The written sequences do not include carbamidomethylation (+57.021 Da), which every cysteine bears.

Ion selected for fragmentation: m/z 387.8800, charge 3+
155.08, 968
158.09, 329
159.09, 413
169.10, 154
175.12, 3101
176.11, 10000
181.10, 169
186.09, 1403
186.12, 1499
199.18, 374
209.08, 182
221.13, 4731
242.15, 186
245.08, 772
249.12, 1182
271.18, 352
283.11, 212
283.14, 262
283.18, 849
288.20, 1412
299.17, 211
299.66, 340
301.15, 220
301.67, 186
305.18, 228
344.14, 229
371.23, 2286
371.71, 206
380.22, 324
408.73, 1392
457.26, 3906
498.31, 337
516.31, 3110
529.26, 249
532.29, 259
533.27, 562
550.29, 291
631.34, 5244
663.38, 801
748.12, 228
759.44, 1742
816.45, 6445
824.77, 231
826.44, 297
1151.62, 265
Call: FTPGKDEVIR
Probability: 99%
Modified residues: none; Elemental formula: C52H84N14O16; Theoretical neutral mass: 1160.6190 Da; Intensity explained: 66%; Backbone bonds with an ion: 7 of 9; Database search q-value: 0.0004; Neutral mass: 1160.618 Da
Assigned peaks:
155.08, 968 <internal-PG>
158.09, 329 <y1-NH3>
159.09, 413 <none>
169.10, 154 <none>
175.12, 3101 <y1>
176.11, 10000 <none>
181.10, 169 <none>
186.09, 1403 <none>
186.12, 1499 <internal-GK>
199.18, 374 <none>
209.08, 182 <none>
221.13, 4731 <a2>
242.15, 186 <none>
245.08, 772 <internal-DE>
249.12, 1182 <b2>
271.18, 352 <y2-NH3>
283.11, 212 <none>
283.14, 262 <none>
283.18, 849 <internal-PGK>
288.20, 1412 <y2>
299.17, 211 <none>
299.66, 340 <none>
301.15, 220 <internal-GKD>
301.67, 186 <none>
305.18, 228 <y8^3+>
344.14, 229 <internal-DEV>
371.23, 2286 <none>
371.71, 206 <y6-NH3^2+>
380.22, 324 <y6^2+>
408.73, 1392 <y7^2+>
457.26, 3906 <y8^2+>
498.31, 337 <y4-H2O>
516.31, 3110 <y4>
529.26, 249 <none>
532.29, 259 <none>
533.27, 562 <none>
550.29, 291 <none>
631.34, 5244 <y5>
663.38, 801 <none>
748.12, 228 <none>
759.44, 1742 <y6>
816.45, 6445 <y7>
824.77, 231 <none>
826.44, 297 <none>
1151.62, 265 <none>

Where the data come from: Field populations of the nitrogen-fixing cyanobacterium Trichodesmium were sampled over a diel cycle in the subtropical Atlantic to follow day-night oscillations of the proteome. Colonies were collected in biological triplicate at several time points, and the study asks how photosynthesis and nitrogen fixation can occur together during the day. Proteolysis was carried out with trypsin. The measurements were made on Q Exactive HF.